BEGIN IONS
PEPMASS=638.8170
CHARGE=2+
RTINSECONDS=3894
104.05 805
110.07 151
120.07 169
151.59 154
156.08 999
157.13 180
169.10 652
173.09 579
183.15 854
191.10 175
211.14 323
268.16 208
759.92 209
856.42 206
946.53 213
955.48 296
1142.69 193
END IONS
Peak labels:
120.07 → y1 +T
191.10 → y2 +A
211.14 → b2 +LP
856.42 → b9
955.48 → b10 +V
173.09 → y2-H2O
183.15 → a2
169.10 → PA internal
104.05 → imm M
Rank 1: LPAASLGDMVMAT (0.90)
Precursor mass error: -0.7 ppm
Intensity explained: 64%
Bond coverage: 5 of 12
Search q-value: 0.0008
Species: Saccharomyces cerevisiae
Precursor neutral mass: 1275.619 Da

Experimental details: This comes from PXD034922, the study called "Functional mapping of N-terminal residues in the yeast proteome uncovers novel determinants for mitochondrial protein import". Biological source: Saccharomyces cerevisiae. The study tests whether N-terminal acetyltransferases NatA, NatB and NatC bind translating ribosomes that make specific sets of proteins, especially mitochondrial precursors for NatC. Protein A-tagged catalytic subunits (Ard1p, Nat3p, Mak3p) were immunoprecipitated by selective translating ribosome affinity purification, with an untagged strain as control. Co-purified proteins were identified by label-free LC-MS/MS in two independent experiments. Experimental condition: strain: BY4741; material: cells; genotype: NAT3-protein A tagged; treatment: bait Nat3p (NatB); extract: IgG affinity purification of translating ribosomes (sel-TRAP). Digested with trypsin. Mass spectrometer: Q Exactive. Fragmentation method: HCD.